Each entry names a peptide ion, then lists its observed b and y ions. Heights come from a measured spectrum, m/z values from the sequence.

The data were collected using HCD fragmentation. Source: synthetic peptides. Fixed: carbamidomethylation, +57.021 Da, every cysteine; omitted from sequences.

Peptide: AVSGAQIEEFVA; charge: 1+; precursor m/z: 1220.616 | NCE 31
171.113/90 [b2+]
258.145/100 [b3+]
315.166/260 [b4+]
386.203/659 [b5+]
514.262/999 [b6+]
627.346/769 [b7+]
756.389/450 [b8+]
885.431/519 [b9+]
1032.500/330 [b10+]

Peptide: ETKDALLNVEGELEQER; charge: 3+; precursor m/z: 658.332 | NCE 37
175.119/280 [y1+]
231.098/10 [b2+]
304.162/90 [y2+]
337.677/10 [y5++]
432.220/300 [y3+]
443.237/10 [b8++]
474.219/50 [b4+]
545.257/70 [b5+]
561.263/400 [y4+]
650.325/10 [b12++]
658.341/130 [b6+]
674.347/460 [y5+]
771.425/90 [b7+]
803.389/130 [y6+]
860.411/999 [y7+]
885.468/150 [b8+]
984.536/20 [b9+]
989.453/549 [y8+]
1088.522/100 [y9+]
1202.565/40 [y10+]

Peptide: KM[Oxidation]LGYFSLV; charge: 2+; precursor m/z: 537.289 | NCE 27
118.086/340 [y1+]
231.170/300 [y2+]
276.138/30 [b2+]
318.202/40 [y3+]
378.691/20 [b6++]
389.222/50 [b3+]
422.207/160 [b7++]
446.243/20 [b4+]
465.271/50 [y4+]
478.749/20 [b8++]
609.307/190 [b5+]
756.375/280 [b6+]
843.407/999 [b7+]
956.491/569 [b8+]

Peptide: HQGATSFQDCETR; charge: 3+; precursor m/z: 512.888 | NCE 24
175.119/60 [y1+]
266.125/40 [b2+]
276.167/140 [y2+]
283.124/40 [y4++]
340.637/60 [y5++]
365.169/70 [b7++]
394.183/90 [b4+]
404.666/140 [y6++]
405.209/130 [y3+]
429.199/40 [b8++]
478.201/140 [y7++]
486.712/20 [b9++]
495.231/130 [b5+]
565.240/350 [y4+]
582.263/659 [b6+]
680.267/999 [y5+]
729.331/290 [b7+]
808.325/609 [y6+]
857.390/50 [b8+]
955.394/40 [y7+]
972.417/30 [b9+]
1042.426/20 [y8+]

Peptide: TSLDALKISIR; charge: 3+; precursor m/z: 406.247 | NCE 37
175.119/450 [y1+]
189.087/140 [b2+]
288.203/80 [y2+]
308.711/120 [y5++]
365.253/50 [y6++]
375.235/559 [y3+]
400.771/90 [y7++]
417.198/20 [b4+]
458.285/130 [y8++]
488.319/999 [y4+]
514.827/30 [y9++]
558.343/30 [y10++]
616.414/919 [y5+]
729.498/340 [y6+]
800.535/340 [y7+]
915.562/490 [y8+]

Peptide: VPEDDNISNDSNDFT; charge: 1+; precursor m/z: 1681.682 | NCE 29
556.225/120 [b5+]
670.268/440 [b6+]
783.352/999 [b7+]
870.384/220 [b8+]
899.338/140 [y8+]
984.427/180 [b9+]
1099.454/629 [b10+]
1186.486/140 [b11+]
1300.529/190 [b12+]
1415.556/490 [b13+]
1562.624/280 [b14+]
1582.614/230 [y14+]

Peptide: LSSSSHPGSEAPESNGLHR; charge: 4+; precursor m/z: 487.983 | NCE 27
175.119/70 [y1+]
201.123/270 [b2+]
241.645/20 [y4++]
298.667/20 [y5++]
312.178/80 [y2+]
342.183/100 [y6++]
425.262/20 [y3+]
450.885/120 [y13+++]
455.230/689 [y8++]
482.283/90 [y4+]
490.749/110 [y9++]
496.571/30 [y14+++]
520.736/50 [b11++]
525.582/20 [y15+++]
554.592/60 [y16+++]
555.270/40 [y10++]
583.603/879 [y17+++]
596.326/110 [y5+]
599.278/10 [b6+]
612.614/999 [y18+++]
627.297/20 [y12++]
675.823/330 [y13++]
683.358/240 [y6+]
696.331/40 [b7+]
744.353/40 [y14++]
787.869/10 [y15++]
812.401/120 [y7+]
831.385/70 [y16++]
909.454/250 [y8+]
980.491/10 [y9+]
1040.464/20 [b11+]

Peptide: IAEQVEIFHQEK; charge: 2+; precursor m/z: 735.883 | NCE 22
147.113/130 [y1+]
185.128/300 [b2+]
276.155/140 [y2+]
314.171/210 [b3+]
404.214/270 [y3+]
442.230/360 [b4+]
541.273/649 [y4+]
579.301/240 [y9++]
643.822/979 [y10++]
662.830/70 [b11++]
670.341/310 [b6+]
679.341/569 [y11++]
688.341/589 [y5+]
783.425/230 [b7+]
801.425/400 [y6+]
930.468/999 [y7+]
1029.536/539 [y8+]
1067.552/150 [b9+]
1157.595/180 [y9+]
1195.611/90 [b10+]
1286.638/120 [y10+]
1324.653/120 [b11+]
1357.675/40 [y11+]

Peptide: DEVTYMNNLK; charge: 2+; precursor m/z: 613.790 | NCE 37
147.113/90 [y1+]
245.077/999 [b2+]
260.197/80 [y2+]
344.145/50 [b3+]
374.240/100 [y3+]
445.193/30 [b4+]
488.283/180 [y4+]
619.323/230 [y5+]
782.387/210 [y6+]
883.434/270 [y7+]
982.503/60 [y8+]